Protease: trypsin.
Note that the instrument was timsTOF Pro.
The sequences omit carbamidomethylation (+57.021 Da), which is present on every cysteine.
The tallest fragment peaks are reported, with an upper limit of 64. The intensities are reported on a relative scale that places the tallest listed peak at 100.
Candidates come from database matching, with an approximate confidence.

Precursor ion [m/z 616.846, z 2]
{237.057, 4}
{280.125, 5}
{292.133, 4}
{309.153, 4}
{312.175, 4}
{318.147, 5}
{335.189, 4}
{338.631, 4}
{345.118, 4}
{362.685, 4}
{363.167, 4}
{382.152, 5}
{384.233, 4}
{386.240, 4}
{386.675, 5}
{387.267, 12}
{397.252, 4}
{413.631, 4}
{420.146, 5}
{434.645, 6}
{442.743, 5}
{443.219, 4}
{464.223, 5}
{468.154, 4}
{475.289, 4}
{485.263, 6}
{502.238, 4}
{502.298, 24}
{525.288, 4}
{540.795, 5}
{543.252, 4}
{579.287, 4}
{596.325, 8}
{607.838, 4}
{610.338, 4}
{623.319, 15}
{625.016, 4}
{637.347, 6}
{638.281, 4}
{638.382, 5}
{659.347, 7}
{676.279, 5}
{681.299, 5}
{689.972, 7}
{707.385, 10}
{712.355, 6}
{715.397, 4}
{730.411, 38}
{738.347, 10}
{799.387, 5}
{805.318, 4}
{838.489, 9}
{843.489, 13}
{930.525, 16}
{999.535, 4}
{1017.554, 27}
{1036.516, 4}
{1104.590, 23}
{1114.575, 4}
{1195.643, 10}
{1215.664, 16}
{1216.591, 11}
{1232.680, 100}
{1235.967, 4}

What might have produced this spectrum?
KSSSILDDVLR
Confidence: almost certain, 99%
Runners-up: nothing close

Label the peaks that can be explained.
y3 (387.267), y4 (502.298), p-18(2+) (607.838), y6 (730.411), y7 (843.489), y8 (930.525), y9-18 (999.535), y9 (1017.554), y10 (1104.590), p (1232.680)

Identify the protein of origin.
Fibrinogen gamma chain (FGG, A0A674C3I8, Salmo trutta), residues 104 to 114.